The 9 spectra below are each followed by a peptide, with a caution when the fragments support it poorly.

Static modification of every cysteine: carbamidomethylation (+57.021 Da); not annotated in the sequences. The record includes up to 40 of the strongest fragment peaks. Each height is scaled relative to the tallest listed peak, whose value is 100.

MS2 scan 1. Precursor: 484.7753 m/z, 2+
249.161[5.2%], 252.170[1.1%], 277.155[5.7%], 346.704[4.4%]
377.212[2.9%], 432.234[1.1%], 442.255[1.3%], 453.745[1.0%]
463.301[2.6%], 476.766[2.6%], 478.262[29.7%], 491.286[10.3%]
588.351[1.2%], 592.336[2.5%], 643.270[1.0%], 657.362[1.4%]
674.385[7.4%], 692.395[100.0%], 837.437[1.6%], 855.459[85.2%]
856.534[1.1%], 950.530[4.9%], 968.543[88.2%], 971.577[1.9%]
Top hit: IYK(+86.04)TTTR
Conf.: 0.90
Other possibilities: n/a
Bonds covered: 4 of 6; Species: Mus musculus; Precursor neutral mass: 967.536 Da; Order taken from the database: T5-R7
Explained peaks: 377.212 = y3, 478.262 = y4, 692.395 = y5, 346.704 = y5++, 855.459 = y6, 277.155 = b2, 491.286 = b3, 592.336 = b4, 674.385 = y5-H2O, 249.161 = a2, 968.543 = parent

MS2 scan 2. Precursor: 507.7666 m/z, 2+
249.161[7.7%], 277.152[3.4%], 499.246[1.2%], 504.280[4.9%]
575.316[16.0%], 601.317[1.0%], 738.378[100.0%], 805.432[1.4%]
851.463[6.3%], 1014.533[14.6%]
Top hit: YIYAK(+86.04)DR
Conf.: 0.90
Other possibilities: n/a
Bonds covered: 4 of 6; Species: Mus musculus; Precursor neutral mass: 1013.519 Da; Order taken from the database: K5-R7
Explained peaks: 504.280 = y3, 575.316 = y4, 738.378 = y5, 851.463 = y6, 277.152 = b2, 249.161 = a2, 1014.533 = parent

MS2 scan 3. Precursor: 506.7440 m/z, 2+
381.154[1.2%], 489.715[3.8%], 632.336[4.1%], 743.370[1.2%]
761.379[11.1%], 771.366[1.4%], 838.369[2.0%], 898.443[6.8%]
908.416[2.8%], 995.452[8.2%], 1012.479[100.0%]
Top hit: NHEK(+86.04)NER
Conf.: 0.85
Other possibilities: n/a
Bonds covered: 4 of 6; Species: Mus musculus; Precursor neutral mass: 1011.473 Da; Order taken from the database: K4-E6
Explained peaks: 632.336 = y4, 761.379 = y5, 898.443 = y6, 381.154 = b3, 838.369 = b6, 743.370 = y5-H2O, 1012.479 = parent

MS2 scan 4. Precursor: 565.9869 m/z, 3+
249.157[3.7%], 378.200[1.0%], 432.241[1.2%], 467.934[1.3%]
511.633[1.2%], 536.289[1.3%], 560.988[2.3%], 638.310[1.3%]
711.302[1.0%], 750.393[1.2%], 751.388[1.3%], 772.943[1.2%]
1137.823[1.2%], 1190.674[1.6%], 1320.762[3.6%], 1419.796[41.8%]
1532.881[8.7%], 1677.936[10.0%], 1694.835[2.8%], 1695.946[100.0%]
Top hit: YLTQK(+86.04)LLHESHLK
Conf.: 0.85
Other possibilities: n/a
Bonds covered: 6 of 12; Species: Mus musculus; Precursor neutral mass: 1694.939 Da; Order taken from the database: K5-L6, H8-K13
Explained peaks: 750.393 = y6, 432.241 = y7++, 1190.674 = y9, 1419.796 = y11, 1532.881 = y12, 511.633 = y12+++, 378.200 = b3, 249.157 = a2, 1695.946 = parent

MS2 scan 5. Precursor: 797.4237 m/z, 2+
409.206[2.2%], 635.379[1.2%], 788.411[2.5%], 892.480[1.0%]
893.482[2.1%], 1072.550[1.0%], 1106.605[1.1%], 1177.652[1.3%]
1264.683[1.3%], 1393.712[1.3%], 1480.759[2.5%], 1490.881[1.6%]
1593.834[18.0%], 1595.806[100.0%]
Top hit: ISESAK(+86.04)QELIDFK
Conf.: 0.40
Other possibilities: n/a
Precursor neutral mass: 1592.833 Da
Explained peaks: 409.206 = y3, 635.379 = y5, 892.480 = y7, 1106.605 = y8, 1177.652 = y9, 1264.683 = y10, 1393.712 = y11, 1480.759 = y12, 1072.550 = b9, 788.411 = parent-H2O++, 1593.834 = parent

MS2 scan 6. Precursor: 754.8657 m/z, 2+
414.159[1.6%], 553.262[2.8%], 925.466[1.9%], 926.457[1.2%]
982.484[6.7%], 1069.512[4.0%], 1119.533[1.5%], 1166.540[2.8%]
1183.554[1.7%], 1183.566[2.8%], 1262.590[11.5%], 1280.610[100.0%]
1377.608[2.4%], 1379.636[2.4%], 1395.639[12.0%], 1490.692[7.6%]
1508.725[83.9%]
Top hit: IDPNSGGTK(+86.04)YNEK
Conf.: 0.85
Other possibilities: n/a
Bonds covered: 8 of 12; Precursor neutral mass: 1507.717 Da; Order taken from the database: G7-K9, N11-K13
Explained peaks: 553.262 = y4, 925.466 = y7, 982.484 = y8, 1069.512 = y9, 1183.554 = y10, 1280.610 = y11, 1395.639 = y12, 1119.533 = b10, 1166.540 = y10-NH3, 1262.590 = y11-H2O, 1508.725 = parent, 414.159 = int(DPNS)

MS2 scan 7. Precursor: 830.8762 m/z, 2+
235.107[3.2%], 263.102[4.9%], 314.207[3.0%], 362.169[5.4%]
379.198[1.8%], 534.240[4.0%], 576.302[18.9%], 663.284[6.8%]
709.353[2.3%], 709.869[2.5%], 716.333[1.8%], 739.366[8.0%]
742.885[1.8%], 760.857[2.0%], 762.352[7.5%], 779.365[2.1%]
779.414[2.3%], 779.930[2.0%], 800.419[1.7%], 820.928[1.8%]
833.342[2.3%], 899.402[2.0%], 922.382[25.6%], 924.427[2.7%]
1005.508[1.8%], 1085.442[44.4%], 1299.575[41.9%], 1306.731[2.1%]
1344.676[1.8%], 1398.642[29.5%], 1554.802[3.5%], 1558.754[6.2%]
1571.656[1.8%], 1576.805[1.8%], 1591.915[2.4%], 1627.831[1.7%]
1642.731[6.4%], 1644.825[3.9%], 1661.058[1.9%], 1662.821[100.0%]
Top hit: DFVK(+86.04)YCVEEEEK
Conf.: 0.90
Other possibilities: n/a
Bonds covered: 7 of 11; Species: Mus musculus; Precursor neutral mass: 1659.738 Da; Order taken from the database: D1-F2, E9-K12
Explained peaks: 534.240 = y4, 663.284 = y5, 762.352 = y6, 922.382 = y7, 1085.442 = y8, 1299.575 = y9, 1398.642 = y10, 263.102 = b2, 362.169 = b3, 576.302 = b4, 739.366 = b5, 899.402 = b6, 235.107 = a2, 314.207 = int(VK(+86.04))

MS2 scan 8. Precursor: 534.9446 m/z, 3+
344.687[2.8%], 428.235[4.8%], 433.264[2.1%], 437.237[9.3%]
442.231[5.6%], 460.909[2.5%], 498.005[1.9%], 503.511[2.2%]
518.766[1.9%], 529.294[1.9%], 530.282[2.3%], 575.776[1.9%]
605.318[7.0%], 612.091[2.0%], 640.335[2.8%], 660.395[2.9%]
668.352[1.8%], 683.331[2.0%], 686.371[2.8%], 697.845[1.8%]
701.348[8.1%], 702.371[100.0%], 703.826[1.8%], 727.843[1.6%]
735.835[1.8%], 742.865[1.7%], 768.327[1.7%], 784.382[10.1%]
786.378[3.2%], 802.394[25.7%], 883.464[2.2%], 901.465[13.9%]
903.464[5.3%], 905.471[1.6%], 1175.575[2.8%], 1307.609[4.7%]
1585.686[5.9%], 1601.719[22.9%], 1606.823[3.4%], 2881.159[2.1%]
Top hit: DK(+86.04)EKNTVPWFPR
Conf.: 0.20
Other possibilities: DKEK(+86.04)NTVPWFPR 0.15
Too few site-determining ions to place the modification firmly.
Precursor neutral mass: 1601.812 Da
Explained peaks, assuming the first: 605.318 = y4, 702.371 = y5, 701.348 = b5, 802.394 = b6, 901.465 = b7, 683.331 = b5-H2O, 784.382 = b6-H2O, 883.464 = b7-H2O, 442.231 = b7-H2O++

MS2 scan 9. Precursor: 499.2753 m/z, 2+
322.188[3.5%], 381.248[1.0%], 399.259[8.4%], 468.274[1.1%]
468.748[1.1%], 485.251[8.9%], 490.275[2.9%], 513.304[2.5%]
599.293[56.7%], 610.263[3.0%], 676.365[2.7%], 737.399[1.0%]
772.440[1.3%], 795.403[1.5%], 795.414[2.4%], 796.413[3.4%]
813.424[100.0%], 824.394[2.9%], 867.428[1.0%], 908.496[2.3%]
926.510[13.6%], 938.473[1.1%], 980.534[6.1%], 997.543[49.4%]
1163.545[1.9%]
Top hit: ALK(+86.04)NYFR
Conf.: 0.90
Other possibilities: n/a
Bonds covered: 5 of 6; Species: Mus musculus; Precursor neutral mass: 996.536 Da; Order taken from the database: F6-R7
Explained peaks: 322.188 = y2, 485.251 = y3, 599.293 = y4, 813.424 = y5, 926.510 = y6, 399.259 = b3, 513.304 = b4, 676.365 = b5, 381.248 = b3-H2O, 490.275 = parent-H2O++, 997.543 = parent

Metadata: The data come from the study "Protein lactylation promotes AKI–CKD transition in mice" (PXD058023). Material from Mus musculus was analysed. The protease here was trypsin. Acquisition instrument: timsTOF Pro. These are deconvoluted peaks, so an ion of higher charge, the precursor included, can appear at its 1+ m/z.